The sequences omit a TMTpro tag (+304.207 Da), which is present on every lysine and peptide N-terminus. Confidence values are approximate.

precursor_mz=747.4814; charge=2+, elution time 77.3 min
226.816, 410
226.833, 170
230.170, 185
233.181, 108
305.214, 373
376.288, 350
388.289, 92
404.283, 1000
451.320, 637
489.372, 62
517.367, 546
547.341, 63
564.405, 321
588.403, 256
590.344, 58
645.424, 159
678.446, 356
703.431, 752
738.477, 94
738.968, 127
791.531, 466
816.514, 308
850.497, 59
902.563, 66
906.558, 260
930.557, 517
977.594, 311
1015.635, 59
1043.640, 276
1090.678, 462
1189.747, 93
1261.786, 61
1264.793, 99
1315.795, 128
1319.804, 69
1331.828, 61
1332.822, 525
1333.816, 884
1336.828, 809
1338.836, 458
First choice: VIADLNLK (0.99)
Mods: only the fixed ones; Formula: C56[13C]14H122N12[15N]4O18; Theoretical neutral mass: 1492.9474 Da; Matched intensity: 62%; Protein match: Solute-binding protein family 3/N-terminal domain-containing protein (Bd1343, Q6MNB6); Taxon: Bdellovibrio bacteriovorus; Precursor neutral mass: 1492.948 Da; Residues the ladder does not order: none
What each peak is: 305.21 -> intact tag, 376.29 -> a1, 404.28 -> b1, 451.32 -> y1, 489.37 -> a2, 517.37 -> b2, 564.41 -> y2, 588.40 -> b3, 678.45 -> y3, 703.43 -> b4, 738.48 -> prec-H2O 2+, 738.97 -> prec-NH3 2+, 791.53 -> y4, 816.51 -> b5, 902.56 -> a6, 906.56 -> y5, 930.56 -> b6, 977.59 -> y6, 1043.64 -> b7, 1090.68 -> y7

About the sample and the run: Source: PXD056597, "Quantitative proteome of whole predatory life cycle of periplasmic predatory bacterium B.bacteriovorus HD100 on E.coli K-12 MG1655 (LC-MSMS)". Origin (species): Bdellovibrio bacteriovorus HD100. The sample: strain: HD100 and K-12 MG1655; material: cell pellet; genotype: wild type; medium: Ca/HEPES buffer. Protein cleavage by trypsin. Note that the instrument was Orbitrap Fusion Lumos.